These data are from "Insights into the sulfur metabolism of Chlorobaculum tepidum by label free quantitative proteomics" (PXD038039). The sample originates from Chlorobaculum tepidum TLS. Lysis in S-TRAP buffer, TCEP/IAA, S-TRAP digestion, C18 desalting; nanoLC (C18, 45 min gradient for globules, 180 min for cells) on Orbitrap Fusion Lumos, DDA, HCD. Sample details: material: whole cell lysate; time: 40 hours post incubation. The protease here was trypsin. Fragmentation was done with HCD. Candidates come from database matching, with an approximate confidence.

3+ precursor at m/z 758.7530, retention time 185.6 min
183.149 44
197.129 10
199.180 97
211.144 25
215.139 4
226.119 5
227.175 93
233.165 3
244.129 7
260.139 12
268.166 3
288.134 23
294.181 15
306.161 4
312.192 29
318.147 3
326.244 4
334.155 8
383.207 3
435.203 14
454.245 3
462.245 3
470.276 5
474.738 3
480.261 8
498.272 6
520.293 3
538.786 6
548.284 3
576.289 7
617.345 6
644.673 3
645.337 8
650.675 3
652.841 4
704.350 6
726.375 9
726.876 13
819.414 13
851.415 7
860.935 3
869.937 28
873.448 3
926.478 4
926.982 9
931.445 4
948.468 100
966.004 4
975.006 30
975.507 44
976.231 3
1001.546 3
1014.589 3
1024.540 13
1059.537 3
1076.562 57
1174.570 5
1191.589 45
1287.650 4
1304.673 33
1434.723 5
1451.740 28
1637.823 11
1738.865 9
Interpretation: IIVPITWFIDKPFQNWTR - almost certain
PTMs: none | Molecular formula: C112H164N26O25 | Calculated mass: 2273.2361 Da | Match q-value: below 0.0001 | Source protein: Mechanosensitive ion channel MscS domain-containing protein (CT1897, Q8KB92) | Neutral mass: 2273.237 Da | Order not fixed by the main ion series: W16-R18
Marked peaks: 462.245 is y3 +WTR; 576.289 is y4 +N; 704.350 is y5 +Q; 851.415 is y6 +F; 948.468 is y7 +P; 474.738 is y7^2+; 1076.562 is y8 +K; 538.786 is y8^2+; 1191.589 is y9 +D; 1304.673 is y10 +I; 652.841 is y10^2+; 1451.740 is y11 +F; 726.375 is y11^2+; 1637.823 is y12 +W; 819.414 is y12^2+; 1738.865 is y13 +T; 869.937 is y13^2+; 926.478 is y14^2+ +I; 975.006 is y15^2+ +P; 1024.540 is y16^2+ +V; 227.175 is b2 +II; 326.244 is b3 +V; 931.445 is y7-NH3; 1059.537 is y8-NH3; 1174.570 is y9-NH3; 1287.650 is y10-NH3; 1434.723 is y11-NH3; 860.935 is y13-H2O^2+; 966.004 is y15-H2O^2+; 199.180 is a2; 183.149 is internal-PI-CO; 197.129 is internal-VP; 211.144 is internal-PI; 215.139 is internal-IT; 244.129 is internal-DK; 260.139 is internal-TW-CO; 288.134 is internal-TW; 294.181 is internal-PIT-H2O; 306.161 is internal-WF-CO; 312.192 is internal-PIT; 334.155 is internal-WF; 435.203 is internal-TWF; 498.272 is internal-PITW; 548.284 is internal-ITWF; 645.337 is internal-PITWF; 726.876 is y11^2+ isotope; 926.982 is y14^2+ isotope; 975.507 is y15^2+ isotope